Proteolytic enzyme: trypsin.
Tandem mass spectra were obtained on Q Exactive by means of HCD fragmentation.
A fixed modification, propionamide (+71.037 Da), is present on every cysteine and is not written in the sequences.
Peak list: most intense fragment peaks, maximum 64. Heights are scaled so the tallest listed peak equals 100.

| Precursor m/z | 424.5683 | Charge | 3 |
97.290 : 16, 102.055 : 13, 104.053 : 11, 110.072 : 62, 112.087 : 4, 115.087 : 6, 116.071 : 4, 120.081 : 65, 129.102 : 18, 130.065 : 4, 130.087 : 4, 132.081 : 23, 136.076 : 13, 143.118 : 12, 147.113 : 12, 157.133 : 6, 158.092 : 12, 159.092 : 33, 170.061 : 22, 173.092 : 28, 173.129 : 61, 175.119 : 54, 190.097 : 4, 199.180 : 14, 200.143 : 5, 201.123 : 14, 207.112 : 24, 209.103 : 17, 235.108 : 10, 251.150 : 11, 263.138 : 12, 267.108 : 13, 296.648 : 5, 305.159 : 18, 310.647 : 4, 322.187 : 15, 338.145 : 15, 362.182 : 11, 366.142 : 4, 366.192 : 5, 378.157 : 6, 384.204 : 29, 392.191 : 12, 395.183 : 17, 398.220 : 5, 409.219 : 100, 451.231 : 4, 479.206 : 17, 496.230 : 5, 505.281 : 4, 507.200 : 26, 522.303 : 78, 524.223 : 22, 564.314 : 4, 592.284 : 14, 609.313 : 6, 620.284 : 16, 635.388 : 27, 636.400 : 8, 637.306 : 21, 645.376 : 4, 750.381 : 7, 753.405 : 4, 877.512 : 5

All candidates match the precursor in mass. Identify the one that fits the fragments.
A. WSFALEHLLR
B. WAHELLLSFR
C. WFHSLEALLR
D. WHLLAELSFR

Answer: B
Per candidate, the matched b and y ions number 1 for A, 9 for B, 1 for C and 5 for D.

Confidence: 0.99
Assignments: [(102.055, "immonium E"), (110.072, "immonium H"), (112.087, "immonium R-NH3"), (120.081, "immonium F"), (158.092, "y1-NH3"), (159.092, "immonium W"), (173.129, "int LS-CO"), (175.119, "y1"), (201.123, "int LS"), (207.112, "int SF-CO"), (209.103, "int AH"), (235.108, "int SF"), (267.108, "int HE"), (305.159, "y2-NH3"), (322.187, "y2"), (338.145, "int AHE"), (392.191, "y3-NH3"), (395.183, "b3"), (409.219, "y3"), (451.231, "int AHEL"), (496.230, "a4"), (505.281, "y4-NH3"), (522.303, "y4"), (524.223, "b4"), (609.313, "a5"), (635.388, "y5"), (637.306, "b5"), (877.512, "y7")]